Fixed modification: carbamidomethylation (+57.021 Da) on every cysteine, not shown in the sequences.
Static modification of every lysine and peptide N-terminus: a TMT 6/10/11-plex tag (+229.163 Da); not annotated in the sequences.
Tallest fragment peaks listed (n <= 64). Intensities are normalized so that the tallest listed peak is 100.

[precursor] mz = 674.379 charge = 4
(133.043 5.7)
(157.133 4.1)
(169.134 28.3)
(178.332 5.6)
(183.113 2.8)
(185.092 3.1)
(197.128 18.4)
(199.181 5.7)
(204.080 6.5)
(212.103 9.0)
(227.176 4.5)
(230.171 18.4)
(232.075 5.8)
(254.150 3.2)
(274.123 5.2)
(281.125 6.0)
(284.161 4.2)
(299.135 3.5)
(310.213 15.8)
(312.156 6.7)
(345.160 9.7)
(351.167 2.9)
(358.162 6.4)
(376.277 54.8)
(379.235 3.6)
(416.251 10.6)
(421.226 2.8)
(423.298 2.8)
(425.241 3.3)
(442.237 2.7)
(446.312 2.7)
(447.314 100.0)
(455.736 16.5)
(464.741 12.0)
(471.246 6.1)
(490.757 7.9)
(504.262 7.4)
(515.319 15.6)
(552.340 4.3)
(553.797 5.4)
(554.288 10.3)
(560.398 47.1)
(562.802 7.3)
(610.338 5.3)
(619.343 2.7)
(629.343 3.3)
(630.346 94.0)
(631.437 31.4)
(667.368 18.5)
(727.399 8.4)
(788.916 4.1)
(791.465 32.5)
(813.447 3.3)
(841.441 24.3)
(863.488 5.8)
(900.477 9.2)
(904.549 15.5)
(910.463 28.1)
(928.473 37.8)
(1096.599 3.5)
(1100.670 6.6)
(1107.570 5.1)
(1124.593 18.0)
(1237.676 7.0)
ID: WVDPNSPVLLEDPVLCALAK
Probability: 0.99
Also possible: none close
Explained intensity: 86% | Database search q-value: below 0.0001 | Precursor neutral mass: 2693.487 Da | Residues whose order the peaks leave open: P7-V8, L10-D12, P13-V14
Fragment matches: {"y1": 376.277, "y2": 447.314, "y3": 560.398, "y4": 631.437, "y5": 791.465, "y6": 904.549, "y8": 1100.670, "b1": 416.251, "b2": 515.319, "b3": 630.346, "b4": 727.399, "b5": 841.441, "b6": 928.473, "b8": 1124.593, "b9": 1237.676, "b6-H2O": 910.463, "b8-NH3": 1107.570, "a5": 813.447, "a6": 900.477, "a8": 1096.599, "internal-PV-CO": 169.134, "internal-SP": 185.092, "internal-PV": 197.128, "internal-LL-CO": 199.181, "internal-CA-CO": 204.080, "internal-PN": 212.103, "internal-LL": 227.176, "internal-CA": 232.075, "internal-LC": 274.123, "internal-PNS-H2O": 281.125, "internal-SPV": 284.161, "internal-PNS": 299.135, "internal-PVL": 310.213, "internal-VDP": 312.156, "internal-LCA": 345.160, "internal-LED": 358.162, "internal-PVLL": 423.298, "internal-DPVL": 425.241, "internal-LLED": 471.246, "internal-PVLLE": 552.340, "internal-PVLLED": 667.368, "imm C(cam)": 133.043, "whole tag": 230.171}

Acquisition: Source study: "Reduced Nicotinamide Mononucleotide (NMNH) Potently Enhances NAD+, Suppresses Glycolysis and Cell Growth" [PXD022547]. The material is from Homo sapiens. Sample conditions: material: cultured cells. The peptides result from digestion with trypsin. Instrument: Orbitrap Fusion Lumos; fragmentation: HCD.